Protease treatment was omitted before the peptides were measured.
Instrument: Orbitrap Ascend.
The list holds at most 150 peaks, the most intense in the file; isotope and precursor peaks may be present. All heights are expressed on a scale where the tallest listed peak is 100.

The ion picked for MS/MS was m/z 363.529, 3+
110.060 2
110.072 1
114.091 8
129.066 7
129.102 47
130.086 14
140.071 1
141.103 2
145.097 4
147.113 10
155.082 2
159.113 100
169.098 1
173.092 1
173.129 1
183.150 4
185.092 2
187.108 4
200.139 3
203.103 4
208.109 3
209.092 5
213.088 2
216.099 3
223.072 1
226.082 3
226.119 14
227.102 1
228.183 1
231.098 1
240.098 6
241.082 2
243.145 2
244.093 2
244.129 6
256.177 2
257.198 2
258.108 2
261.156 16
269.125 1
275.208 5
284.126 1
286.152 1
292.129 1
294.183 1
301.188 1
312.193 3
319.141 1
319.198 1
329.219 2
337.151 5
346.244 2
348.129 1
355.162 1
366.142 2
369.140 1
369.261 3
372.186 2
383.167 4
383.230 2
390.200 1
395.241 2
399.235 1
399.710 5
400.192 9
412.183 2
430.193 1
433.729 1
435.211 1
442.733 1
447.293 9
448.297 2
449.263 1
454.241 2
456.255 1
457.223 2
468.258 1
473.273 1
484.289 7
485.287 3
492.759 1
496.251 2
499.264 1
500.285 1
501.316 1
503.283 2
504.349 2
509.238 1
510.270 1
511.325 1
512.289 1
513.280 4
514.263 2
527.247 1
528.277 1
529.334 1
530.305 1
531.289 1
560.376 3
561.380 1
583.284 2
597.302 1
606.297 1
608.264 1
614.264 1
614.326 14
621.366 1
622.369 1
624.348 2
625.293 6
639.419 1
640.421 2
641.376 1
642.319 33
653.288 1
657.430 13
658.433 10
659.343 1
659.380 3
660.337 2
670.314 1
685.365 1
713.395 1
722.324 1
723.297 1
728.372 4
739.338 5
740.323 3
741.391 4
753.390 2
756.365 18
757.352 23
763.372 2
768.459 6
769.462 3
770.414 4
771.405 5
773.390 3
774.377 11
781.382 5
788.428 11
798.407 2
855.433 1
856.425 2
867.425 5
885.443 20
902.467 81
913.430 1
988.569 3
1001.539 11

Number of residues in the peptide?
9 residues long.

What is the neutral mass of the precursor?
First m/z − 1.00728, then × 3: 1087.565 Da.

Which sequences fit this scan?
{"SVNERIENK": 0.99}

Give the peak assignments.
159.113 a2, 902.467 y7, 129.102 y1-H2O, 885.443 y7-NH3, 261.156 y2, 130.086 y1-NH3, 1001.539 y8, 788.428 y6, 147.113 y1, 400.192 internal-NER, 244.129 y2-NH3, 771.405 y6-NH3, 770.414 y6-H2O, 513.280 internal-NERI, 187.108 b2, 216.099 internal-NE-CO, 659.380 y5, 226.082 internal-NE-H2O, 372.186 y3-H2O, 412.183 b4-H2O, 503.283 y4, 244.093 internal-NE, 243.145 y2-H2O, 399.235 internal-ERI, 442.733 y7-H2O++, 169.098 b2-H2O, 492.759 y8-NH3++, 499.264 internal-VNER, 528.277 internal-ERIE, 430.193 b4, 390.200 y3, 286.152 internal-ER, 641.376 y5-H2O, 284.126 b3-NH3
Probable second peptide in the scan: ATEQPLTAKK, charge 3, m/z 362.88; its peaks: 173.092 b2, 275.208 y2, 346.244 y3, 447.293 y4, 527.247 b5, 560.376 y5, 657.430 y6